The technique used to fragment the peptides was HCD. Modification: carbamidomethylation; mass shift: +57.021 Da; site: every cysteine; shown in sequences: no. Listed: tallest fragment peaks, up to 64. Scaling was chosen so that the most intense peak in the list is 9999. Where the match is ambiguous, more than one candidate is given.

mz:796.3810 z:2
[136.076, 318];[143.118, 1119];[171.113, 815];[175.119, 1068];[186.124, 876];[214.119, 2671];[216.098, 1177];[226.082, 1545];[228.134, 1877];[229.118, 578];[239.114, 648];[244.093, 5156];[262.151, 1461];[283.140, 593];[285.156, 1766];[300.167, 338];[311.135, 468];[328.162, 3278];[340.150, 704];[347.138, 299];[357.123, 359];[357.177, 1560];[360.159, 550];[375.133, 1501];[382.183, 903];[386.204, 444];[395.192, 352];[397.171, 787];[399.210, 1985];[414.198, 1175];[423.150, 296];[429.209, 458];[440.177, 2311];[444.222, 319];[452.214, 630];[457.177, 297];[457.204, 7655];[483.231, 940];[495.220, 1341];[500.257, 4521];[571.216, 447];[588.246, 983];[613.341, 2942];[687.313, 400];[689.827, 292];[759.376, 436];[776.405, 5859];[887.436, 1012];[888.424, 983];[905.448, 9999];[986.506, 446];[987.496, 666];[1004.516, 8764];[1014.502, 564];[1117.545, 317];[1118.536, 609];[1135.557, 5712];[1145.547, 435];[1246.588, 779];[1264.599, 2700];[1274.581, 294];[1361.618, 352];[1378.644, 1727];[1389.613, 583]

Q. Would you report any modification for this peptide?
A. Yes, modified as follows: carbamylation on the N-terminus.

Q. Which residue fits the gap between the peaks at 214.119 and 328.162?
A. The residue matching the gap of 114.043 is asparagine (N), residue mass 114.043.

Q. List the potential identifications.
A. [Carbamyl]-GLNEMVEYITHSR
Reliability: 0.99
Also possible: none

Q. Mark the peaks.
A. [(136.076, "immonium Y"), (175.119, "y_1"), (186.124, "a_2"), (214.119, "b_2"), (216.098, "int. NE-CO"), (226.082, "int. NE-H2O"), (228.134, "int. LN"), (229.118, "int. VE"), (239.114, "int. TH"), (244.093, "int. NE"), (262.151, "y_2"), (300.167, "a_3"), (311.135, "b_3-NH3"), (328.162, "b_3"), (357.123, "int. NEM-H2O"), (357.177, "int. LNE"), (360.159, "int. EMV"), (375.133, "int. NEM"), (382.183, "y_3-NH3"), (399.210, "y_3"), (429.209, "a_4"), (440.177, "b_4-NH3"), (444.222, "y_7-H2O++"), (457.204, "b_4"), (483.231, "y_4-NH3"), (500.257, "y_4"), (571.216, "b_5-NH3"), (588.246, "b_5"), (613.341, "y_5"), (687.313, "b_6"), (689.827, "y_11++"), (759.376, "y_6-NH3"), (776.405, "y_6"), (887.436, "y_7-H2O"), (888.424, "y_7-NH3"), (905.448, "y_7"), (986.506, "y_8-H2O"), (987.496, "y_8-NH3"), (1004.516, "y_8"), (1117.545, "y_9-H2O"), (1118.536, "y_9-NH3"), (1135.557, "y_9"), (1246.588, "y_10-H2O"), (1264.599, "y_10"), (1361.618, "y_11-NH3"), (1378.644, "y_11")]